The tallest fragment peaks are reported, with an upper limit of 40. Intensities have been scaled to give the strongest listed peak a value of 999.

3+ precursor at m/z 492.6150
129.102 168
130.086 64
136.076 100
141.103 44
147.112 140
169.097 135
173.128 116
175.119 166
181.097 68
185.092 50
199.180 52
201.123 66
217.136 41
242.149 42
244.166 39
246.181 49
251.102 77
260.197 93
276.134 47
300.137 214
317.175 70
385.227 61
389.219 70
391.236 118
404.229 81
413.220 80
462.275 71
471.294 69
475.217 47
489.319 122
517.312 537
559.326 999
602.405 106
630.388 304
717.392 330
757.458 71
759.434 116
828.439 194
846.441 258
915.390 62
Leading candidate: KFGALLESAPAMLK
Certainty: 99%
Formula: C68H114N16O18S; Theoretical neutral mass: 1474.8218 Da; Mass error: +0.9 ppm; Intensity explained: 75%; Bond coverage: 9 of 13; From protein: Dipeptidyl peptidase 3 (g.39086, A0A1B6EWL7); Neutral mass: 1474.823 Da
Fragment annotation:
129.102 168 y1-H2O
130.086 64 y1-NH3
136.076 100 n/a
141.103 44 int. AP-CO
147.112 140 y1
169.097 135 int. AP
173.128 116 n/a
175.119 166 n/a
181.097 68 n/a
185.092 50 n/a
199.180 52 n/a
201.123 66 n/a
217.136 41 n/a
242.149 42 int. GAL
244.166 39 n/a
246.181 49 n/a
251.102 77 n/a
260.197 93 y2
276.134 47 int. FGA
300.137 214 int. PAM
317.175 70 n/a
385.227 61 n/a
389.219 70 int. FGAL
391.236 118 y3
404.229 81 b4
413.220 80 int. PAML
462.275 71 y4
471.294 69 n/a
475.217 47 n/a
489.319 122 a5
517.312 537 b5
559.326 999 y5
602.405 106 a6
630.388 304 b6
717.392 330 y7
757.458 71 n/a
759.434 116 b7
828.439 194 n/a
846.441 258 y8
915.390 62 n/a

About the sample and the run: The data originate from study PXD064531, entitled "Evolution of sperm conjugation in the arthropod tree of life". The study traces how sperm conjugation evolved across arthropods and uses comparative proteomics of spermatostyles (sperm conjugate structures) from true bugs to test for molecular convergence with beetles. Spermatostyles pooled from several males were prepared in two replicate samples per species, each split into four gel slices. Experimental condition: organism: Cuerna striata; material: spermatostyles (pooled from several males); extract: SDS-PAGE gel slice, in-gel tryptic digest; fraction: gel slice 3. The digesting enzyme was trypsin. Data were collected on Orbitrap Fusion Lumos.